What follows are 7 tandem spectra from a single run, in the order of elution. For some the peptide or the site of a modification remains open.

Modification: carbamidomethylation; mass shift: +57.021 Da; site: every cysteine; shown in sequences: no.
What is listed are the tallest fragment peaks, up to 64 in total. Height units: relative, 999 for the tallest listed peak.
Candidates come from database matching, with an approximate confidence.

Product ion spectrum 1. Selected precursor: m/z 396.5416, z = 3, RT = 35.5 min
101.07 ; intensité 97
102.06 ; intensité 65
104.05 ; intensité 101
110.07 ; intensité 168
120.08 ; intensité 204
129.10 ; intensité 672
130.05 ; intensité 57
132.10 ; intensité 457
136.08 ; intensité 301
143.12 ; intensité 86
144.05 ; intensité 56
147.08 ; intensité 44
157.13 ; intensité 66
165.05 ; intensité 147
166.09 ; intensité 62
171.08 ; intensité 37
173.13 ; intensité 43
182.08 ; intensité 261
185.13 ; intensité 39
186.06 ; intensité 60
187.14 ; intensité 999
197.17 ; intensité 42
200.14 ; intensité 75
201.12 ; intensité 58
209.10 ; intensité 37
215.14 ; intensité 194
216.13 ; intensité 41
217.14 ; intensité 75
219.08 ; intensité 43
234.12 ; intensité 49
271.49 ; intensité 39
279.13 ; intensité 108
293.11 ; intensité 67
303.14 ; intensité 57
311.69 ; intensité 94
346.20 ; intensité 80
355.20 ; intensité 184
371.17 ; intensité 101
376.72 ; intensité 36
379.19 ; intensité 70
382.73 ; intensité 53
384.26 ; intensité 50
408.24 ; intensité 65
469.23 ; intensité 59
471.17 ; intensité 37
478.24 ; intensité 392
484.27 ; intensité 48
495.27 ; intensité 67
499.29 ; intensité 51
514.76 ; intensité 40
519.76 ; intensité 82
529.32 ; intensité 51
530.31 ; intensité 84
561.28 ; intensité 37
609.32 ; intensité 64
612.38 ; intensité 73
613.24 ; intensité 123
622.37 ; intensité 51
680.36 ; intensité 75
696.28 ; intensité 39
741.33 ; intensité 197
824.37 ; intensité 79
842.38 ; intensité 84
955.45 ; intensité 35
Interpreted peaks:
  104.05 imm M
  110.07 imm H
  132.10 y1
  187.14 a2
  215.14 b2
  311.69 b6²⁺
  346.20 b7-H2O²⁺
  355.20 b7²⁺
  384.26 internal LKAA
  408.24 internal KAAH
  469.23 b9-H2O²⁺
  471.17 internal HSMD
  478.24 b9²⁺
  519.76 b10-H2O²⁺
  622.37 b6
Best candidate: TLKAAHSMDTL
ID confidence: 90%
Theoretical neutral mass: 1186.6016 Da; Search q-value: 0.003; Protein match: Acyl-CoA dehydrogenase family member 11 (ACAD11, Q709F0); Neutral mass: 1186.603 Da

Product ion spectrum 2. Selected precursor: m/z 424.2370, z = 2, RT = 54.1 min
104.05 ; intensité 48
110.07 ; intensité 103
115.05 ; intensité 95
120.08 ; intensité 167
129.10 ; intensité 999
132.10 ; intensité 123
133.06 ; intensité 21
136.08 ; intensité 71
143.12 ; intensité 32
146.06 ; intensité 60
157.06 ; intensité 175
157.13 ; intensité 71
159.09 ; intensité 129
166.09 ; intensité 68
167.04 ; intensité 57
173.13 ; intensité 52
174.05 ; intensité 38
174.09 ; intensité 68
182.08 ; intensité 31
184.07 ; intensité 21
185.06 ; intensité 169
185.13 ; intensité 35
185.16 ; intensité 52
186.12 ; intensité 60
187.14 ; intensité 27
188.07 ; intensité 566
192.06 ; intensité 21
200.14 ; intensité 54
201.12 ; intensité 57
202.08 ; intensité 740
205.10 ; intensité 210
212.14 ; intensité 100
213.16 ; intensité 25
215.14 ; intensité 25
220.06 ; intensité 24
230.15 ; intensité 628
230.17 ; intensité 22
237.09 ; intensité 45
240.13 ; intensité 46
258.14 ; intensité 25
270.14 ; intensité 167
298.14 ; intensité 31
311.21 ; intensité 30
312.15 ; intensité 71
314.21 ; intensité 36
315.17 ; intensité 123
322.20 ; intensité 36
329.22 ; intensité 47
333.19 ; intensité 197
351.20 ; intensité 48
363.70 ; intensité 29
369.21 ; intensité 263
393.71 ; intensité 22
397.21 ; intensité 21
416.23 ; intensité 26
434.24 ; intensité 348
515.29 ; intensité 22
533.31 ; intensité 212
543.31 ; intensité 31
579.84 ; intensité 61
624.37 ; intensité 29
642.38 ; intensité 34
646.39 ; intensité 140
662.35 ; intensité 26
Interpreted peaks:
  159.09 imm W
  174.09 a2
  184.07 b2-H2O
  185.06 b2-NH3
  202.08 b2
  205.10 y1
  298.14 b3-NH3
  311.21 internal VTK-H2O
  314.21 internal LVT
  315.17 b3
  329.22 internal VTK
  333.19 y2
  397.21 b4-NH3
  416.23 y3-H2O
  434.24 y3
  515.29 y4-H2O
  533.31 y4
  646.39 y5
Best candidate: SNLVTKW
ID confidence: 95%
Theoretical neutral mass: 846.4600 Da; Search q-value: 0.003; Protein match: Epimerase family protein SDR39U1 (SDR39U1, Q9NRG7); Neutral mass: 846.459 Da

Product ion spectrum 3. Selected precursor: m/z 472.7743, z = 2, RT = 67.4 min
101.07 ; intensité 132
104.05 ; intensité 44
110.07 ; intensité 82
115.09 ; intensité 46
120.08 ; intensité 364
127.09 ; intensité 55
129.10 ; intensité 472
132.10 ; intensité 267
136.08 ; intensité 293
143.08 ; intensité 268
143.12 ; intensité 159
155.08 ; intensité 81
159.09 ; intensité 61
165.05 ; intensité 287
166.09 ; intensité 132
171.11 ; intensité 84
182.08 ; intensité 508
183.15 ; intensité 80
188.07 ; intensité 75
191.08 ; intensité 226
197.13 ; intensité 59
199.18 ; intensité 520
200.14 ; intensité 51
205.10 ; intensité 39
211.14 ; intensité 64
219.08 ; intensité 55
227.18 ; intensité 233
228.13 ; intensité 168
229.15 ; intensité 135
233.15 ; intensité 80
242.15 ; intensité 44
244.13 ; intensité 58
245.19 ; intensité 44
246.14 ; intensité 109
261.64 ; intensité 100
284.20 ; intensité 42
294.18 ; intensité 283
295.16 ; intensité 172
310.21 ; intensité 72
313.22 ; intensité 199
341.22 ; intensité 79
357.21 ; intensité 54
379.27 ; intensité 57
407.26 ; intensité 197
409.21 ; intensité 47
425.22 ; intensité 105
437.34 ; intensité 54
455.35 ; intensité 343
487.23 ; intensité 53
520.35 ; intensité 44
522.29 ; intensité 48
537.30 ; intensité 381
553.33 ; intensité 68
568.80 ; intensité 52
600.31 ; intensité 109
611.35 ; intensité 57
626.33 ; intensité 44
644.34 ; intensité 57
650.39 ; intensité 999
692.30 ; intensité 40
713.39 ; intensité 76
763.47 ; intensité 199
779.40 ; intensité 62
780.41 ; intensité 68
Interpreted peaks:
  136.08 imm Y
  182.08 y1
  244.13 b2
  294.18 internal PPV
  295.16 y2
  310.21 internal PVI
  407.26 internal PPVI
  409.21 internal DPPV
  520.35 internal PPVIL
  537.30 b5
  650.39 b6
  763.47 b7
Best candidate: KDPPVILY
ID confidence: 90%
Theoretical neutral mass: 943.5379 Da; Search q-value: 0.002; Protein match: Iron-sulfur clusters transporter ABCB7, mitochondrial (ABCB7, O75027); Neutral mass: 943.534 Da

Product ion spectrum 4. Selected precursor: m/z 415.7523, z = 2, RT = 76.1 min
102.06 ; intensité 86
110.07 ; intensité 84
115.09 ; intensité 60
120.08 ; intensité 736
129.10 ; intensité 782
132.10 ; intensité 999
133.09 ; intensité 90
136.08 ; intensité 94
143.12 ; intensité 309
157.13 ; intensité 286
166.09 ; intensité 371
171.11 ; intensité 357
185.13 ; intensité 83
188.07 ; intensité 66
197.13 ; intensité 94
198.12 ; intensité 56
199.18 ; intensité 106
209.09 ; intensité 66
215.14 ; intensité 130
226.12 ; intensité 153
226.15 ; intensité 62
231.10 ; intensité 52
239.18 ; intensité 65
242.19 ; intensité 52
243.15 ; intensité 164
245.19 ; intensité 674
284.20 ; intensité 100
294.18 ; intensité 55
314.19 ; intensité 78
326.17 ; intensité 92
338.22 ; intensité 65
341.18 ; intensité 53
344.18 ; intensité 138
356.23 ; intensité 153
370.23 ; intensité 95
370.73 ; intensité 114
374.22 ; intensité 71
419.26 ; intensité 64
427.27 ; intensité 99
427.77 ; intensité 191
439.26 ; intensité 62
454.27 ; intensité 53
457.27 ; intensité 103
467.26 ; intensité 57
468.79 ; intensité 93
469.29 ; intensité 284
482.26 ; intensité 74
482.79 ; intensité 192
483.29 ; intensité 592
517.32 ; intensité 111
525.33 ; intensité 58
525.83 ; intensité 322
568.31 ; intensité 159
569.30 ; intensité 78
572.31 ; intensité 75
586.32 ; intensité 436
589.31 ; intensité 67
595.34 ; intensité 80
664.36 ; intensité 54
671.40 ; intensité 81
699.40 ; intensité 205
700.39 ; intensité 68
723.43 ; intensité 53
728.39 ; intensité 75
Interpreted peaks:
  102.06 imm E
  132.10 y1
  226.12 b2-NH3
  243.15 b2
  245.19 y2
  326.17 internal LTE-H2O
  338.22 b3-H2O
  344.18 internal LTE
  356.23 b3
  374.22 y3
  439.26 b4-H2O
  457.27 b4
  568.31 b5-H2O
  569.30 b5-NH3
  586.32 b5
  699.40 b6
Best candidate: KNLTEIL
ID confidence: 50%
Could also be: NKLTELL (confidence 25%); KNLTELL (confidence 5%); something unlisted (confidence 20%)
Neutral mass: 829.490 Da

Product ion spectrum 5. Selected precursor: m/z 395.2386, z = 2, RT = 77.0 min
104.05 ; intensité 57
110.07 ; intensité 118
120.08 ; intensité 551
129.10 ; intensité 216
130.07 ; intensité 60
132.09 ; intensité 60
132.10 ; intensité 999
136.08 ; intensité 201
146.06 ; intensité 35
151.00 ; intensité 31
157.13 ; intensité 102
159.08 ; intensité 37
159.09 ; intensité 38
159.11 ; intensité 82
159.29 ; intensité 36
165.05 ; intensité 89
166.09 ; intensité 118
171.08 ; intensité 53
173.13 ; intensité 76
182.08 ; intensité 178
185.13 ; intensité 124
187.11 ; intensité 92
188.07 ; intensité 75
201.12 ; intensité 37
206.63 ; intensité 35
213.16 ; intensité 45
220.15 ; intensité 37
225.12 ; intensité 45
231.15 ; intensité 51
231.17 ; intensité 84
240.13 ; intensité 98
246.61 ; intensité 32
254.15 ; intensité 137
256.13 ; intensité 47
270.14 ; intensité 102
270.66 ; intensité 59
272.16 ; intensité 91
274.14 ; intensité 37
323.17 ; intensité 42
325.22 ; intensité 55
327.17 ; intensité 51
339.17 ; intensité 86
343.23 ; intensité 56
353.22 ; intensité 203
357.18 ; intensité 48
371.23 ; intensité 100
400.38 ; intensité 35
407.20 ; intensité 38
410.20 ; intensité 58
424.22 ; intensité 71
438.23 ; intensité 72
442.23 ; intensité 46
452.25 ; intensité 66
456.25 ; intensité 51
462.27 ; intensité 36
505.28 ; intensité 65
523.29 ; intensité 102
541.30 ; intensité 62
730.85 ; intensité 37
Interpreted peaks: none
Best candidate: none found
Neutral mass: 788.463 Da

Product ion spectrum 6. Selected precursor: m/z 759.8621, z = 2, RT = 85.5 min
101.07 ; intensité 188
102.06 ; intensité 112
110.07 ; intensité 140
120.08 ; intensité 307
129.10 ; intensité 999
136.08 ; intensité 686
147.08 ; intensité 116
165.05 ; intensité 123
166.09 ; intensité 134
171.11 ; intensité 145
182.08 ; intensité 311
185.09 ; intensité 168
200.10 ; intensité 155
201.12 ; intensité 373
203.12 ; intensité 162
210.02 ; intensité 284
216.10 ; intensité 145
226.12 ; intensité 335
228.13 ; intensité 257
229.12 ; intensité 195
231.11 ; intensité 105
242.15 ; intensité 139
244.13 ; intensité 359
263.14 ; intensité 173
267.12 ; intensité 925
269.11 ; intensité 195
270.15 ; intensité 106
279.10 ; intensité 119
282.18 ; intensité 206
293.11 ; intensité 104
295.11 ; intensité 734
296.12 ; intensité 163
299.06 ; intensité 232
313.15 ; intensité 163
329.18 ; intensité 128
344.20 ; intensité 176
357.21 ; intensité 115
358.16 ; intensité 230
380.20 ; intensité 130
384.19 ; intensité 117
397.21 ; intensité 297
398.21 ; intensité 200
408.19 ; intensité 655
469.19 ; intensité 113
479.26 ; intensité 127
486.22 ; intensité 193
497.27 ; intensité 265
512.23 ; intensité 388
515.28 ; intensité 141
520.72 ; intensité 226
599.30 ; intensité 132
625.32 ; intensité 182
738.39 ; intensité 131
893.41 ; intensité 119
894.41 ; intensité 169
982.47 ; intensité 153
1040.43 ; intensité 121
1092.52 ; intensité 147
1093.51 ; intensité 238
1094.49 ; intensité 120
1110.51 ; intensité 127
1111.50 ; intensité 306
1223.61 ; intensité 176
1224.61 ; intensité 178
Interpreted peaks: none
Best candidate: no reliable match
Neutral mass: 1517.710 Da

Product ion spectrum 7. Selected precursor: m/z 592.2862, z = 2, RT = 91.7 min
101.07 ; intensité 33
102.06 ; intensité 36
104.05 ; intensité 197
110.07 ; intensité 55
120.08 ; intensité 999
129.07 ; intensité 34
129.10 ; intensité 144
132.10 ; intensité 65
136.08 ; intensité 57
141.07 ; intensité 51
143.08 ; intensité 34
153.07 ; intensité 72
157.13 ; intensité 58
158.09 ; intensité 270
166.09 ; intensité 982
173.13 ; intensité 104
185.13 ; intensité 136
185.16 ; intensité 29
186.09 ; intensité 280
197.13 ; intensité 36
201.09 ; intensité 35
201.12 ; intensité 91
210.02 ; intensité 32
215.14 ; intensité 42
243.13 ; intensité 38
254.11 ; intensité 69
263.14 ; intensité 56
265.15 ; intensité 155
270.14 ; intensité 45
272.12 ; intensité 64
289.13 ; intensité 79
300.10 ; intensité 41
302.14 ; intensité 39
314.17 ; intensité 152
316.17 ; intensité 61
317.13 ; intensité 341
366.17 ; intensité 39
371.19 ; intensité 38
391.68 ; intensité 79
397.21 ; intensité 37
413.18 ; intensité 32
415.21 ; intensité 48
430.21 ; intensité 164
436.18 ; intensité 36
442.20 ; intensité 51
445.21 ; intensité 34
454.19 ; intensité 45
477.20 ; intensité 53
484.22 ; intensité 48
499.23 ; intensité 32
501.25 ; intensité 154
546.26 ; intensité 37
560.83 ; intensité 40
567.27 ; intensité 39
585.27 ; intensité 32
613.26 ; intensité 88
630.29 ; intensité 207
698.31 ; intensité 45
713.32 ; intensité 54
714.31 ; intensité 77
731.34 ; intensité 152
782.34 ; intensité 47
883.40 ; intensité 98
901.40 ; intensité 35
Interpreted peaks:
  102.06 imm E
  104.05 imm M
  120.08 imm F
  157.13 internal LA-CO
  158.09 a2
  166.09 y1
  173.13 internal TV-CO
  185.13 internal LA
  186.09 b2
  201.09 internal AE
  201.12 internal TV
  265.15 y2
  289.13 a3
  300.10 b3-NH3
  302.14 internal AET
  314.17 internal LAE
  316.17 internal AML
  317.13 b3
  413.18 b4-NH3
  415.21 internal LAET
  430.21 b4
  445.21 internal MLAE
  484.22 b5-NH3
  501.25 b5
  613.26 b6-NH3
  630.29 b6
  713.32 b7-H2O
  714.31 b7-NH3
  731.34 b7
  901.40 b9-H2O
Best candidate: NAMLAETSTVF
ID confidence: 99%
Theoretical neutral mass: 1182.5591 Da; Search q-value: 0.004; Protein match: Transmembrane protein 70, mitochondrial (TMEM70, Q9BUB7); Neutral mass: 1182.558 Da

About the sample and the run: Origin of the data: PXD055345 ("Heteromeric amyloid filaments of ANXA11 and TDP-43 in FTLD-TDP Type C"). Origin (species): Homo sapiens. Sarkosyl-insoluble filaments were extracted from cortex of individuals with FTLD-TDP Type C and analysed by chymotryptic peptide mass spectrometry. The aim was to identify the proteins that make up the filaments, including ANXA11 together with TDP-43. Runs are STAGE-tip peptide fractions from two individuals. Digestion protease: chymotrypsin. Mass spectrometer Q Exactive Plus, fragmentation HCD.